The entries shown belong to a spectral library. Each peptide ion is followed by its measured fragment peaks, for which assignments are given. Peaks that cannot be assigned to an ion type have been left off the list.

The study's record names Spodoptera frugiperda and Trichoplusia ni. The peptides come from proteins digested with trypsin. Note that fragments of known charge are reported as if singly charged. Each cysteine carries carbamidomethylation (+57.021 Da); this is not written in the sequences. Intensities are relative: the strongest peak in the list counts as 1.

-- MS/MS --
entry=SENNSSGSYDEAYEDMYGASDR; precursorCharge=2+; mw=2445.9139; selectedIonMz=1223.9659
m/z|int|Ion
136.076|0.12|immonium Y
175.119|0.74|y1
184.072|0.10|internal NS-H2O
189.087|0.19|a2
201.099|0.08|internal NN-CO
202.082|0.11|internal NS
217.082|0.34|b2
229.093|0.35|internal NN
290.145|0.12|y2
298.115|0.09|internal NNS-H2O
316.125|0.14|internal NNS
331.124|0.13|b3
377.179|0.45|y3
428.142|0.12|b4-NH3
445.166|0.19|b4
448.215|0.19|y4
505.237|1.00|y5
515.172|0.14|b5-NH3
532.201|0.15|b5
668.300|0.56|y6
799.340|0.92|y7
914.367|0.62|y8
1025.398|0.10|y9-H2O
1043.410|0.57|y9
1206.472|0.89|y10
1277.510|0.73|y11
1406.552|0.48|y12
1521.579|0.62|y13
1684.641|0.38|y14
1771.677|0.18|y15
1828.694|0.41|y16
1915.730|0.12|y17
2002.759|0.13|y18
Match confidence: very strong, 99%

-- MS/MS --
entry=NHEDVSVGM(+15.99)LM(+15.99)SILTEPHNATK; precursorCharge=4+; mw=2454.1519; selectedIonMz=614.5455
m/z|int|Ion
110.072|0.26|immonium H
129.103|0.19|y1-H2O
130.087|0.13|y1-NH3
147.113|0.19|y1
173.129|0.20|internal SI-CO
201.124|0.15|internal SI
205.065|0.14|internal GM(+15.99)
235.080|0.15|b2-NH3
252.109|0.36|b2
261.127|0.11|internal M(+15.99)L
348.158|0.21|internal LM(+15.99)S
433.243|0.15|y4
496.179|0.18|b4
570.300|0.10|y5
595.244|0.23|b5
664.267|0.37|b6-H2O
667.352|1.00|y6
682.282|0.36|b6
763.345|0.14|b7-H2O
778.384|0.15|y7-H2O
796.393|0.14|y7
838.368|0.26|b8
897.442|0.44|y8
1010.528|0.39|y9
Match confidence: very strong, 99%

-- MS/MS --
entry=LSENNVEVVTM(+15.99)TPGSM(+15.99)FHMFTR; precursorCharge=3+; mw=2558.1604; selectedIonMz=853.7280
m/z|int|Ion
173.129|0.12|a2
175.119|0.13|y1
183.113|0.17|b2-H2O
201.123|0.19|b2
229.093|0.10|internal NN
229.118|0.14|internal VE
244.093|0.06|internal EN
249.090|0.15|internal TM(+15.99)
276.167|0.09|y2
312.156|0.08|b3-H2O
328.160|0.06|internal NNV
331.125|0.09|internal SEN
350.137|0.08|internal TM(+15.99)T
358.136|0.06|internal ENN
423.235|0.15|y3
541.226|0.11|b5-NH3
554.277|0.18|y4
558.255|0.07|b5
640.296|0.08|b6-NH3
691.334|0.16|y5
838.398|0.12|y6
1065.496|0.09|y9-CH4SO
1129.494|0.08|y9
1162.547|0.80|y10-CH4SO
1226.544|1.00|y10
1263.592|0.21|y11-CH4SO
1327.594|0.28|y11
1410.627|0.07|y12-CH4SO
1511.676|0.19|y13-CH4SO
1575.674|0.16|y13
1610.741|0.08|y14-CH4SO
Match confidence: very strong, 99%

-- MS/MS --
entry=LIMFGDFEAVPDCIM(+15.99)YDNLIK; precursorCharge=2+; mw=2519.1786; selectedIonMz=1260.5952
m/z|int|Ion
120.081|0.20|immonium F
147.113|0.07|y1
199.181|0.33|a2
227.175|0.60|b2
260.197|0.08|y2
320.124|0.27|internal FGD
336.138|0.09|internal MFG
348.155|0.18|internal FEA
358.216|0.16|b3
373.117|0.15|internal PDC
451.165|0.26|internal MFGD
486.202|0.13|internal PDCI
487.324|0.18|y4
602.352|0.10|y5
765.417|0.09|y6
912.447|0.08|y7
1333.646|1.00|y11-CH4SO
1397.644|0.63|y11
1432.713|0.14|y12-CH4SO
1496.724|0.07|y12
1503.750|0.12|y13-CH4SO
Match confidence: very strong, 99%